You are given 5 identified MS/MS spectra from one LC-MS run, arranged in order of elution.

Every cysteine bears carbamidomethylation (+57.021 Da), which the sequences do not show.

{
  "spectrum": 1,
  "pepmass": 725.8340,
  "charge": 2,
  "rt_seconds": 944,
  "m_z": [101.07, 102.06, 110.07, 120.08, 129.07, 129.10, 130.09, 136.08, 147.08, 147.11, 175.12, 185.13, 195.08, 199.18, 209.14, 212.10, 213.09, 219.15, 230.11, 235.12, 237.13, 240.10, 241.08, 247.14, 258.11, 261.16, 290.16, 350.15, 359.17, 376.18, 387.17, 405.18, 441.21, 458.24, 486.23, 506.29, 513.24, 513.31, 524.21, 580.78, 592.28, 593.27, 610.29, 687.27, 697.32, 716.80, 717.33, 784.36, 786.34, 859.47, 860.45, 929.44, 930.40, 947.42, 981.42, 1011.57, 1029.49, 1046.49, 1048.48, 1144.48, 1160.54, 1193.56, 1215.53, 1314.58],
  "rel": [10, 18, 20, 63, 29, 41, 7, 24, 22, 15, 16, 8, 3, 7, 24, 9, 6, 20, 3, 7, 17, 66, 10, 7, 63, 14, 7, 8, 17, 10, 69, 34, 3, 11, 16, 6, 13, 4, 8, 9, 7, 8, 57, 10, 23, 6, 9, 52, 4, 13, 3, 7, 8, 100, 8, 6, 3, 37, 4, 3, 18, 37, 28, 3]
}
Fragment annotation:
- y1, 147.11
- y2, 261.16
- y3, 376.18
- y4, 513.24
- y5, 610.29
- y6, 697.32
- y7, 784.36
- y8, 947.42
- y9, 1046.49
- y10, 1193.56
- b2, 258.11
- b3, 405.18
- y1-H2O, 129.10
- y1-NH3, 130.09
- y5-H2O, 592.28
- y5-NH3, 593.27
- y8-NH3, 930.40
- b2-H2O, 240.10
- b2-NH3, 241.08
- b3-H2O, 387.17
- b4-H2O, 486.23
- a1, 102.06
- a2, 230.11
- int(FV-CO), 219.15
- int(PH), 235.12
- int(FV), 247.14
- int(PHD), 350.15
- immonium Q, 101.07
- immonium H, 110.07
- immonium F, 120.08
- immonium Y, 136.08
Top hit: EQFVYSSPHDNK
Certainty: 99%
Close rivals: none
Matched intensity: 72%
Protein: Serine--tRNA ligase, cytoplasmic (SARS1, P49591)
Precursor neutral mass: 1449.653 Da

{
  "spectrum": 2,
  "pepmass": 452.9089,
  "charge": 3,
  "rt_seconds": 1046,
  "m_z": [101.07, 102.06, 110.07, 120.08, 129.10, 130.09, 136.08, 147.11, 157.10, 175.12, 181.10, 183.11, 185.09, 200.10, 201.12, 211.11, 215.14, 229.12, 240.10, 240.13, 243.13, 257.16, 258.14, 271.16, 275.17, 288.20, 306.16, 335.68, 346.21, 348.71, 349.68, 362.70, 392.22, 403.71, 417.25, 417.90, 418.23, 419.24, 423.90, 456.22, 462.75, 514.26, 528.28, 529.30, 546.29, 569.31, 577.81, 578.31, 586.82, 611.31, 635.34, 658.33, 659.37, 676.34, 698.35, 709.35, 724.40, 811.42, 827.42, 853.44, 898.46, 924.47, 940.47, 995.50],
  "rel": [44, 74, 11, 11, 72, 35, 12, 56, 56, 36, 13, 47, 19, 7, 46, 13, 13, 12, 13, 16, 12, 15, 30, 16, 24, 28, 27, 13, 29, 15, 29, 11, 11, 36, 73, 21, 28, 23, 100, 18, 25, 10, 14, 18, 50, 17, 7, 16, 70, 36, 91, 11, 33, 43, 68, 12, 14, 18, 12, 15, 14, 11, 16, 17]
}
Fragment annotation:
- y1, 147.11
- y2, 275.17
- y3, 346.21
- y4, 417.25
- y5, 546.29
- y6, 659.37
- y9^2, 529.30
- y10^2, 586.82
- y11^2, 635.34
- y11^3, 423.90
- b2, 185.09
- b4, 456.22
- b5, 569.31
- b6, 698.35
- b6^2, 349.68
- b7, 811.42
- b8, 940.47
- y1-H2O, 129.10
- y1-NH3, 130.09
- y2-H2O, 257.16
- y2-NH3, 258.14
- y5-H2O, 528.28
- y10-H2O^2, 577.81
- y10-NH3^2, 578.31
- a2, 157.10
- int(AQ), 200.10
- int(LE-CO), 215.14
- int(LE), 243.13
- int(PDRLE), 611.31
- int(PDRLEL), 724.40
- immonium Q, 101.07
- immonium E, 102.06
Top hit: SPDRLELEAAQK
Certainty: 99%
Close rivals: none
Matched intensity: 65%
Protein: Importin subunit beta-1 (KPNB1, Q14974)
Precursor neutral mass: 1355.705 Da

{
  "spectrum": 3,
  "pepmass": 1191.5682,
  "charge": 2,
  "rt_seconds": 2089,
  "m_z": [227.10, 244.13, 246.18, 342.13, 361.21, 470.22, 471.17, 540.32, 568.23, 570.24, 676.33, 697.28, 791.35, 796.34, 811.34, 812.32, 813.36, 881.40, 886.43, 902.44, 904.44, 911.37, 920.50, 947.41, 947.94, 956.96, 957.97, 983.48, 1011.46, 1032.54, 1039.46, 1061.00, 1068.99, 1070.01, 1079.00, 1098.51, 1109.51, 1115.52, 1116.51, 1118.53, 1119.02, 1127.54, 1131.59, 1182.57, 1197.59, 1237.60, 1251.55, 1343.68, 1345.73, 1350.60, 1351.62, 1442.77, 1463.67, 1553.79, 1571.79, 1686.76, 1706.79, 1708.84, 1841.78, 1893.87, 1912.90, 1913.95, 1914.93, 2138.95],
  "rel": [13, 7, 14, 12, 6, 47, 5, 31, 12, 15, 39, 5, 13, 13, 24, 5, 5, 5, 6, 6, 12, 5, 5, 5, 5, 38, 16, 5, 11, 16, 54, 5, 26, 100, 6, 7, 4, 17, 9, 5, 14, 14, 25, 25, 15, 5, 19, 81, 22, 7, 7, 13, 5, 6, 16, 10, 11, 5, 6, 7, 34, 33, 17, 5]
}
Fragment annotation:
- y2, 246.18
- y3, 361.21
- y5, 676.33
- y6, 791.35
- y7, 904.44
- y8, 1032.54
- y9, 1131.59
- y11, 1343.68
- y12, 1442.77
- y13, 1571.79
- y16, 1912.90
- y16^2, 956.96
- y18^2, 1070.01
- y19^2, 1127.54
- b2, 244.13
- b4, 470.22
- b7, 811.34
- b9, 1039.46
- b11, 1251.55
- b12, 1350.60
- b15, 1706.79
- b17^2, 1011.46
- b18^2, 1068.99
- b19^2, 1118.53
- y7-H2O, 886.43
- y13-H2O, 1553.79
- y16-H2O^2, 947.94
- y18-H2O^2, 1061.00
- y19-NH3^2, 1119.02
- b2-NH3, 227.10
- b19-H2O^2, 1109.51
- precursor-H2O^2, 1182.57
- int(DPE), 342.13
- int(EPED), 471.17
- int(PEPED), 568.23
- int(PEDEV), 570.24
- b12+i, 1351.62
Top hit: KDPEPEDEVPDVKLDWEDVK
Certainty: 99%
Close rivals: none
Matched intensity: 74%
Protein: Small ribosomal subunit protein uS5m (MRPS5, P82675)
Precursor neutral mass: 2381.122 Da

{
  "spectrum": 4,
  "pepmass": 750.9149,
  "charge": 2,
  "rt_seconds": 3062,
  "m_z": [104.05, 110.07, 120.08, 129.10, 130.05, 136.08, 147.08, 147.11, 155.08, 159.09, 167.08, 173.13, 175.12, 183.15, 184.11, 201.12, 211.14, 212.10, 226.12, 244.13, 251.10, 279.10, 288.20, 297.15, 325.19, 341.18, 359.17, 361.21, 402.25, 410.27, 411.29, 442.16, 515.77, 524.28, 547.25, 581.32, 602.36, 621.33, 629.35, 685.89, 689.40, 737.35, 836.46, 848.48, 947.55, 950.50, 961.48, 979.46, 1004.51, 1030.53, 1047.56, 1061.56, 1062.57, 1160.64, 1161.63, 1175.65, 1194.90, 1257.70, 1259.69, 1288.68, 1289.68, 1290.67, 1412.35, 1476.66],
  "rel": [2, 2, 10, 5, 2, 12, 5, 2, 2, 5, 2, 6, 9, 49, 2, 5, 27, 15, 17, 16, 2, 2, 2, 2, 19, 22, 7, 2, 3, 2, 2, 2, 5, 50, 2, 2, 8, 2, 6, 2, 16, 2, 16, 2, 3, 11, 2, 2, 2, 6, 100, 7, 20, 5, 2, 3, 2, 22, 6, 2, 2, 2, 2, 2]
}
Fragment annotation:
- y1, 175.12
- y2, 288.20
- y3, 402.25
- y5, 602.36
- y6, 689.40
- y7, 836.46
- y8, 950.50
- y9, 1047.56
- y9^2, 524.28
- y10, 1160.64
- y11, 1257.70
- y11^2, 629.35
- y12^2, 685.89
- b2, 244.13
- b3, 341.18
- y9-NH3, 1030.53
- y9-NH3^2, 515.77
- b2-H2O, 226.12
- int(SL-CO), 173.13
- int(LP-CO), 183.15
- int(PN-CO), 184.11
- int(SL), 201.12
- int(LP), 211.14
- int(PN), 212.10
- int(LPN), 325.19
- int(PNF), 359.17
- immonium F, 120.08
Top hit: (+43.01)-SLPLPNFSSLNLR
Certainty: 99%
Close rivals: none
Matched intensity: 79%
Protein: Vimentin (VIM, P08670)
Precursor neutral mass: 1499.815 Da

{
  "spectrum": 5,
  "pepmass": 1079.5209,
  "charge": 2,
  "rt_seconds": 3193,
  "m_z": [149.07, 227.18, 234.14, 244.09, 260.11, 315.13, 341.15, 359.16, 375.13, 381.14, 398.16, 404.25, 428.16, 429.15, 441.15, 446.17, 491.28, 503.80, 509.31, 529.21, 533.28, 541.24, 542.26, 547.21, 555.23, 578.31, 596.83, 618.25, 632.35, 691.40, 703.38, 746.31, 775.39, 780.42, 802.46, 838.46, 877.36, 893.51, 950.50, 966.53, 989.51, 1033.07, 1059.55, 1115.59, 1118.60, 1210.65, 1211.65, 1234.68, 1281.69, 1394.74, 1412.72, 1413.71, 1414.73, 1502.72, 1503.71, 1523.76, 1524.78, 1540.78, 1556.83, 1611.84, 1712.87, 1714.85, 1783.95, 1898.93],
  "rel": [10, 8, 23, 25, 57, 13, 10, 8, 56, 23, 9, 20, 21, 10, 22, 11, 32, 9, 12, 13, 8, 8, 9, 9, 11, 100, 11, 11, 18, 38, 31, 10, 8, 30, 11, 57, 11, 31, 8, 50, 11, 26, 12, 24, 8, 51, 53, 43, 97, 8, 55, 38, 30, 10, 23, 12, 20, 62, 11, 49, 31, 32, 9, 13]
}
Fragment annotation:
- y2, 234.14
- y4, 404.25
- y5, 491.28
- y6, 578.31
- y7, 691.40
- y8, 838.46
- y9, 966.53
- y11, 1210.65
- y12, 1281.69
- y13, 1412.72
- y14, 1540.78
- y15, 1611.84
- y16, 1712.87
- y18, 1898.93
- b2, 260.11
- b3, 375.13
- b4, 446.17
- b5, 547.21
- b6, 618.25
- b7, 746.31
- b8, 877.36
- y11-H2O^2, 596.83
- y12-H2O^2, 632.35
- y13-H2O, 1394.74
- y14-NH3, 1523.76
- b4-H2O, 428.16
- b4-NH3, 429.15
- b5-H2O, 529.21
- int(QD), 244.09
- int(QDA), 315.13
- int(DATA), 359.16
- y11+i, 1211.65
Top hit: MQDATAQMAMLQFISSGLSK
Certainty: 99%
Close rivals: none
Matched intensity: 65%
Protein: Aconitate hydratase, mitochondrial (ACO2, Q99798)
Precursor neutral mass: 2157.027 Da

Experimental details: Sampled organism(s): Homo sapiens. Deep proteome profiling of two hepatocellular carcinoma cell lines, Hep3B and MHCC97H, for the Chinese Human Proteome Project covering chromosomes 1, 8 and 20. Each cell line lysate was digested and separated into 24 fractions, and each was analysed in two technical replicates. Conditions of this sample: run type: fraction series; strain: Hep3B; material: cells; health: hepatocellular carcinoma; method: Q Exactive, data-dependent LC-MS/MS; fraction: fraction 19. Which fragmentation method? HCD.